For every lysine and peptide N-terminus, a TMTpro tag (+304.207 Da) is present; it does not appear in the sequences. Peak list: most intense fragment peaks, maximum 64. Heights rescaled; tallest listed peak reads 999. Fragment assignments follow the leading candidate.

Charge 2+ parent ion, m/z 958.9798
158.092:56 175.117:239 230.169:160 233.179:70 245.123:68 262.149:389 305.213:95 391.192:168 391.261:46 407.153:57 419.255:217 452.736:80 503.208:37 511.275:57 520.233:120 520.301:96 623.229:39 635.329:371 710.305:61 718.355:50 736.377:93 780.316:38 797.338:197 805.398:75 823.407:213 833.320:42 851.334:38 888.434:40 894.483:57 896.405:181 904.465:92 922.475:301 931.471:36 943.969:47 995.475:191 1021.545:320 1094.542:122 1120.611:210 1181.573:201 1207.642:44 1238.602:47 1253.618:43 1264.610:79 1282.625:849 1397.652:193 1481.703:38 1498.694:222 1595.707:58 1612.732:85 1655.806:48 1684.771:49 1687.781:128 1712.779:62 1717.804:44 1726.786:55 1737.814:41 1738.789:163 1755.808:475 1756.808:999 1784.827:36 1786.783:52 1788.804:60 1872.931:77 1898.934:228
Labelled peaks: 1282.625 y11, 262.149 y2, 635.329 b3, 1021.545 b7, 922.475 b6, 175.117 y1, 1498.694 y13, 419.255 b1, 823.407 b5, 1120.611 b8, 1181.573 y10, 797.338 y6, 1397.652 y12, 995.475 y8, 896.405 y7, 391.192 y3, 1094.542 y9, 520.233 y4, 520.301 b2, 305.213 whole tag, 736.377 b4, 904.465 b6-H2O, 1264.610 y11-H2O, 805.398 b5-H2O, 245.123 y2-NH3, 710.305 y5, 894.483 a6, 407.153 SW[Trp->Kynurenin]E internal, 158.092 y1-NH3, 1655.806 b12, 391.261 a1, 1207.642 b9, 780.316 y6-NH3, 503.208 y4-NH3
Proposed sequence: NTDTSVVVSW[Trp->Kynurenin]EESR (prob. 0.90)
PTMs: oxidation to kynurenine on W10; Formula: C74[13C]7H130N20[15N]2O31; Precursor mass error: +0.1 ppm; Matched intensity: 63%; Bonds covered: 13 of 13; From protein: Myomesin-1 (Myom1, Q62234); Location: 730-743; Organism: Mus musculus

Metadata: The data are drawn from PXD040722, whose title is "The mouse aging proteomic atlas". The sample under study is from Mus musculus. Sample details: strain: C57BL/6J; genotype: wild type; mixed in run: ages 6, 15, 24 and 30 months. Proteins were proteolysed with trypsin. Source instrument: Orbitrap Fusion Lumos.